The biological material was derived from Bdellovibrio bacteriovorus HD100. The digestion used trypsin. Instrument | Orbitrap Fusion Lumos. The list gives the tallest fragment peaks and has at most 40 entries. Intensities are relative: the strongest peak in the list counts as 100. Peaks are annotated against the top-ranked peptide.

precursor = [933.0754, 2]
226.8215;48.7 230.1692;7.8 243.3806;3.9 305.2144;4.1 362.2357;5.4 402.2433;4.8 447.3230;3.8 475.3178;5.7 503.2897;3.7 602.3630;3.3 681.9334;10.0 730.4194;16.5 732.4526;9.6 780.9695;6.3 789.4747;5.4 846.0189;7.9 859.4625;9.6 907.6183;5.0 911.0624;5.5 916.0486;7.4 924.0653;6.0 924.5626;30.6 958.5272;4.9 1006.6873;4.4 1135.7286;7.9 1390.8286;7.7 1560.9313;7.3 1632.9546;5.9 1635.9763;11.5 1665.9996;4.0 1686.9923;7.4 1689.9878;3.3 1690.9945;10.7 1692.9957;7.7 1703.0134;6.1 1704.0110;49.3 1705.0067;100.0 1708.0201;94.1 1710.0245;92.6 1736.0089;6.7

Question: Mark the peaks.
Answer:
* 402.2433 = y3
* 503.2897 = y4
* 602.3630 = y5
* 730.4194 = y6
* 859.4625 = y7
* 958.5272 = y8
* 1390.8286 = y9
* 362.2357 = b1
* 475.3178 = b2
* 907.6183 = b3
* 1006.6873 = b4
* 1135.7286 = b5
* 681.9334 = b7^2
* 732.4526 = b8^2
* 789.4747 = b9^2
* 846.0189 = b10^2
* 1560.9313 = b9-NH3
* 780.9695 = b9-NH3^2
* 447.3230 = a2
* 924.0653 = parent-H2O^2
* 924.5626 = parent-NH3^2
* 305.2144 = tag ion

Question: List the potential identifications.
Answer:
  [TMTpro]-GIK[TMTpro]VEQVTNLR [99%]

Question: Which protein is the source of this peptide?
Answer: Large ribosomal subunit protein uL10 (rplJ, Q6MJ05), residues 37 to 47.

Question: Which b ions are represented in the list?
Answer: b1, b2, b3, b4, b5, b7, b8, b9 and b10.

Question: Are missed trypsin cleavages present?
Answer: The sequence shows 1: after K3.